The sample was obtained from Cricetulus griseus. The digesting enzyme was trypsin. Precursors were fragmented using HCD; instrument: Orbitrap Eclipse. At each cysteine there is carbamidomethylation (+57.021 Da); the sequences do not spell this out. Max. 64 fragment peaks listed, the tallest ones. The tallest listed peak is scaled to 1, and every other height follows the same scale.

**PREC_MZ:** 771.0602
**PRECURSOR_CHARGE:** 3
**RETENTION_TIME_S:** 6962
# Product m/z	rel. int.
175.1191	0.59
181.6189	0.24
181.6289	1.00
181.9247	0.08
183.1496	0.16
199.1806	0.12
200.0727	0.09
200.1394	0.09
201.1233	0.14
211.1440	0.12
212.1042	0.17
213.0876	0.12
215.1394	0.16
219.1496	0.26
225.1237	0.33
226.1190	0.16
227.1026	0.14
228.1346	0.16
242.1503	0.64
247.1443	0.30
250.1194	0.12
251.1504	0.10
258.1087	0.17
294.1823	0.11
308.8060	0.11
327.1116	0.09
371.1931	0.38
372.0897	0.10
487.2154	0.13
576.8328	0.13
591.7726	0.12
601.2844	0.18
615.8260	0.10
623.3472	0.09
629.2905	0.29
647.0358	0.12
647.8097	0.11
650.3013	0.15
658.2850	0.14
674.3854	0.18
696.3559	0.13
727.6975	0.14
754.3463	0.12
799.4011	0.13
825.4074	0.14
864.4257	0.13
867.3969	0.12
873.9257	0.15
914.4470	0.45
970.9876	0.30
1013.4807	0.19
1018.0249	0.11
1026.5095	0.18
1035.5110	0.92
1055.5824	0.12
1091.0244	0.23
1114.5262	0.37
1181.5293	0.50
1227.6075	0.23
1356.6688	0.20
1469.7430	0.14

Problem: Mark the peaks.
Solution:
225.1237  b2-NH3
242.1503  b2
371.1931  b3
696.3559  y5
799.4011  y13^2
825.4074  y6
914.4470  y15^2
970.9876  y16^2
1013.4807  y8
1026.5095  y17-H2O^2
1035.5110  y17^2
1091.0244  y18-NH3^2
1114.5262  y9
1227.6075  y10
1469.7430  y12

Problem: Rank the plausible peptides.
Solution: IQEITEQLEITTSEYEKEK - very strong

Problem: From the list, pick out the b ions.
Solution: b2 and b3.

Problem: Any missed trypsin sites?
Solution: n = 1; after K17.